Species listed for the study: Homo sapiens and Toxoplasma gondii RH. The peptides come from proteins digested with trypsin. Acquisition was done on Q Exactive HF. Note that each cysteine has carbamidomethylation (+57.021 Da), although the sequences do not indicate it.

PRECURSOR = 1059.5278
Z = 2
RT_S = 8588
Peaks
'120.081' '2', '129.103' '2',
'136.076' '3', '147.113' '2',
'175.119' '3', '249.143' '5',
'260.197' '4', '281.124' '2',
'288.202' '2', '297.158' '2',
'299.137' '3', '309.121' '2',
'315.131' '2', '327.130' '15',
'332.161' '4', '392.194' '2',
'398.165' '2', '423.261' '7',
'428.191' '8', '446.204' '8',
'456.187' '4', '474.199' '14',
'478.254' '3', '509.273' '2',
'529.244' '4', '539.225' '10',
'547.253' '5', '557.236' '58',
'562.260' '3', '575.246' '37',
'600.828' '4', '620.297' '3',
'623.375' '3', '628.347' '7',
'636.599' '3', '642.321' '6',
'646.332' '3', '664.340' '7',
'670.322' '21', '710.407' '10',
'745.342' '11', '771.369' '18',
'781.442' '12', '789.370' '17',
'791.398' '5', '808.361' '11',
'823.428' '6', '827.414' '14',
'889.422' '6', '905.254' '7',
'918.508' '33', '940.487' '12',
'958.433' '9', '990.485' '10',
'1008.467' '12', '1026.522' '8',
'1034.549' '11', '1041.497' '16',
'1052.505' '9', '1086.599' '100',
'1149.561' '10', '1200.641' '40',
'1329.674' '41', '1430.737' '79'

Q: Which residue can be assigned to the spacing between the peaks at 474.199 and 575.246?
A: The residue mass of threonine (T) is 101.048, which matches the gap of 101.047.

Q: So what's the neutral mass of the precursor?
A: M = (m/z − 1.00728) × 2 = 2117.041 Da.

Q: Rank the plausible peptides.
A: (pyro)-QNTFTLTENPAHASTVYLK
Confidence: secure

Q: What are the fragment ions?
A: 120.08 imm. F; 129.10 y1-H2O; 136.08 imm. Y; 147.11 y1; 260.20 y2; 299.14 a3; 309.12 b3-H2O; 327.13 b3; 423.26 y3; 446.20 a4; 456.19 b4-H2O; 474.20 b4; 547.25 a5; 557.24 b5-H2O; 575.25 b5; 600.83 y11^2; 623.38 y5; 670.32 b6-H2O; 710.41 y6; 771.37 b7-H2O; 781.44 y7; 789.37 b7; 918.51 y8; 1086.60 y10; 1200.64 y11; 1329.67 y12; 1430.74 y13